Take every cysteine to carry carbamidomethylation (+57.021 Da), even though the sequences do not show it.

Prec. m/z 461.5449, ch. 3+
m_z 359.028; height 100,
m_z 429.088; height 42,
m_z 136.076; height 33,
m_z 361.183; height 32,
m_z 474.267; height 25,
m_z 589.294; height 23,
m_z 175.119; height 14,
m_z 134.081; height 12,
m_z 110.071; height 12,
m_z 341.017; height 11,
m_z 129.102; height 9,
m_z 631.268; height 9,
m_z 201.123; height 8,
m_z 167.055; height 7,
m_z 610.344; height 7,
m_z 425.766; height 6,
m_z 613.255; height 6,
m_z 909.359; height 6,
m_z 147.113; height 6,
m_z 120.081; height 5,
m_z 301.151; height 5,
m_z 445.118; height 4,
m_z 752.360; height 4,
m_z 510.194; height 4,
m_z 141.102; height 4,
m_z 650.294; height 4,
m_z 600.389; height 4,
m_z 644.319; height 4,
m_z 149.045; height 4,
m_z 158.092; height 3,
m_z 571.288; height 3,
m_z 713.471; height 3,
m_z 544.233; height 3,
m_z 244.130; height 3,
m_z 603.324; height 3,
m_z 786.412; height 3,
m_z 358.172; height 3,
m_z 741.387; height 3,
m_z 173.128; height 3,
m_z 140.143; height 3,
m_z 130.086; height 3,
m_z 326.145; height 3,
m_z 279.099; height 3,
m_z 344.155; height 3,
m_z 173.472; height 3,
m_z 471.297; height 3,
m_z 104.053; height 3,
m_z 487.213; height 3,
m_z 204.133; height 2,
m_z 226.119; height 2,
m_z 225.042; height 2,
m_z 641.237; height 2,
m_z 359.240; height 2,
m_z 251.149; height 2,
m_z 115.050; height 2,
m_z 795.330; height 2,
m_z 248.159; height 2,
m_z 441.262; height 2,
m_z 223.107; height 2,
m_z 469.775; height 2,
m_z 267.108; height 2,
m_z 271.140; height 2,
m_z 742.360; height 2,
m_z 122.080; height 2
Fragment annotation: 175.119 y1 +R; 361.183 y3 +GE; 474.267 y4 +L; 589.294 y5 +D; 752.360 y6 +Y; 358.172 b2 +K(gg)D; 487.213 b3 +E; 544.233 b4 +G; 631.268 b5 +S; 909.359 b7 +YD; 158.092 y1-NH3; 344.155 y3-NH3; 571.288 y5-H2O; 613.255 b5-H2O; 136.076 imm(Y)
Sequences that fit:
1. K(gg)DEGSYDLGER (0.99)
Modifications: a diglycine remnant of ubiquitin on K1; Calculated monoisotopic mass: 1381.6110 Da; Matched intensity: 34%; Backbone bonds with an ion: 8 of 10; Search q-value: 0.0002; From protein: Syndecan-2 (Sdc2, P43407); Residues: 175-185; Species: Mus musculus; Observed mass: 1381.613 Da; Order taken from the database: K1-D2, G9-E10

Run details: The sample comes from Mus musculus. Recorded for this sample: material: liver tissue; health: tumour-adjacent tissue. Digestion: trypsin. MS instrument: Orbitrap Fusion | fragmentation: HCD.